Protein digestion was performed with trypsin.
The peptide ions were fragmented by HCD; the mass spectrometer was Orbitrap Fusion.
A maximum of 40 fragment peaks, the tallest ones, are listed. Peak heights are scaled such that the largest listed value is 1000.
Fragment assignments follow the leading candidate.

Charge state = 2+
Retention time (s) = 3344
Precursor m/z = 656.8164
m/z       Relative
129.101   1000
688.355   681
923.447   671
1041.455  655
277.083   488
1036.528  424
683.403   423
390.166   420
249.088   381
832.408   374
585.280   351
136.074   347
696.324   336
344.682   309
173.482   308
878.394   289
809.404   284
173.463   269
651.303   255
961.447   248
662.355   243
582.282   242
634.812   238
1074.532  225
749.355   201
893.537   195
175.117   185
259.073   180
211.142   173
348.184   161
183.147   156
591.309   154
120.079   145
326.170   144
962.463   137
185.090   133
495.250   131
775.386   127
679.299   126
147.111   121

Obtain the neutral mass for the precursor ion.
The value is 1311.618 Da, the product of (m/z − 1.00728) and 2.

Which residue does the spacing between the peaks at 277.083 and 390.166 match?
For a gap of 113.083, the match is leucine or isoleucine (L/I), with residue mass 113.084.

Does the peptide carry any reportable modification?
Yes, report oxidation on M1.

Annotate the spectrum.
y1 +K: 147.111
y3 +NS: 348.184
y4 +F: 495.250
y5 +S: 582.282
y6 +N: 696.324
y7 +L: 809.404
y8 +N: 923.447
y9 +I: 1036.528
b2 +M(+15.99)E: 277.083
b3 +I: 390.166
y1-H2O: 129.101
y6-NH3: 679.299
b2-H2O: 259.073
b3-CH4SO: 326.170
a2: 249.088
imm(F): 120.079

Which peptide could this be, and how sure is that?
M(+15.99)EINLNSFNSK (secure, 99%)
Probable co-eluting peptide: LKEALQPLLEGSPTGSQAK (3+), giving b6 683.403, y7 688.355, y8 775.386, y9 832.408, b8 893.537, y10 961.447, y11 1074.532